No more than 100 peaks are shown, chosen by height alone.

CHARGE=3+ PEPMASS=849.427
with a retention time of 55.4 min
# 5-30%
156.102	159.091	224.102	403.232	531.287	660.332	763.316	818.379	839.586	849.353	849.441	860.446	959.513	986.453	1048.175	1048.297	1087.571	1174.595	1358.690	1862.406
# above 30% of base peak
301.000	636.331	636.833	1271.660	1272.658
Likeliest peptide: NAQQFAASWALSPSGAVK(lac)EQQQK [uncertain]
Peak annotations: W immonium at 159.091, y3 at 403.232, y4 at 531.287, y11 2+ at 636.331, y11 2+ 13C at 636.833, y5 at 660.332, b8 at 818.379, y6 at 860.446, y7 at 959.513, b9-H2O at 986.453, y9 at 1087.571, y10 at 1174.595, y11 at 1271.660, y11 13C at 1272.658, y12 at 1358.690

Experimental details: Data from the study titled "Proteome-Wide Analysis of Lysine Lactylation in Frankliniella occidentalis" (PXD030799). In terms of species, the sample is from Frankliniella sp. BIOUG14947-G11. Recorded for this sample: material: whole insect; extract: anti-lactyllysine immunoaffinity enrichment. Peptides were produced with trypsin as the protease. Peptides were fragmented with HCD and the spectra were recorded on Q Exactive HF.